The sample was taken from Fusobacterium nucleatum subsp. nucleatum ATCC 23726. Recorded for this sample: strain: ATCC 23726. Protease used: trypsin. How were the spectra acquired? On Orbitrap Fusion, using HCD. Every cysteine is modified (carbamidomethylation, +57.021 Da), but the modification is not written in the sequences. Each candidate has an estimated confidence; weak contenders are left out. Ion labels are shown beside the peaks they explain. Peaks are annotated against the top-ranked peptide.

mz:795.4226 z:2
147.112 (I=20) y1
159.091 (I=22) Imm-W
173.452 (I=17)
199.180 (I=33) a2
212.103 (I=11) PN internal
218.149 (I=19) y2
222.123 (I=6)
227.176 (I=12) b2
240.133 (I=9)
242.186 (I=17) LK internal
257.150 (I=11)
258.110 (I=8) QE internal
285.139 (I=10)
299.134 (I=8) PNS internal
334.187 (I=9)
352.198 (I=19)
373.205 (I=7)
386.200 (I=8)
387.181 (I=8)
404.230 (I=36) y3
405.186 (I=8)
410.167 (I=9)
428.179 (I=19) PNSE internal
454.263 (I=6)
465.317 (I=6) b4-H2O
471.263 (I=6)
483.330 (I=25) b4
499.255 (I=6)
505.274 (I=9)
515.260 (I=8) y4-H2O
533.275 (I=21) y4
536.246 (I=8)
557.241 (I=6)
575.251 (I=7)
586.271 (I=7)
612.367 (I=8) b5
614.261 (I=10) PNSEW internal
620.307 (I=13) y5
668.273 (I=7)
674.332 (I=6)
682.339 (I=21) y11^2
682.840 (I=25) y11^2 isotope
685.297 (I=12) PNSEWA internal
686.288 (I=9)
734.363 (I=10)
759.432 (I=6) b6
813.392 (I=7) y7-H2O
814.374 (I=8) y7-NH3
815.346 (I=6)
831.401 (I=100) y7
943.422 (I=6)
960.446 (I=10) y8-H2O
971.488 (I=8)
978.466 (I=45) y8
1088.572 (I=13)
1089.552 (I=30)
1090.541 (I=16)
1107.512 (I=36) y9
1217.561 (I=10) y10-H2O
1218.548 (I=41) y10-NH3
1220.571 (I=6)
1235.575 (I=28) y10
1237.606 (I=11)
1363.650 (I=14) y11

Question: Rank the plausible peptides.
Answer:
1) LLKQEFPNSEWAK, 99%

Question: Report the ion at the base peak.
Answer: The signal at m/z 831.401 is annotated y7: the last 7 residues (PNSEWAK), charge 1+.

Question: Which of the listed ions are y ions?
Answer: y1, y2, y3, y4, y5, y7, y8, y9, y10 and y11.

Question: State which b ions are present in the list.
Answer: b2, b4, b5 and b6.

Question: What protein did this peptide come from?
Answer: Lipoprotein (HMPREF0397_1166, D5RD81), residues 395 to 407.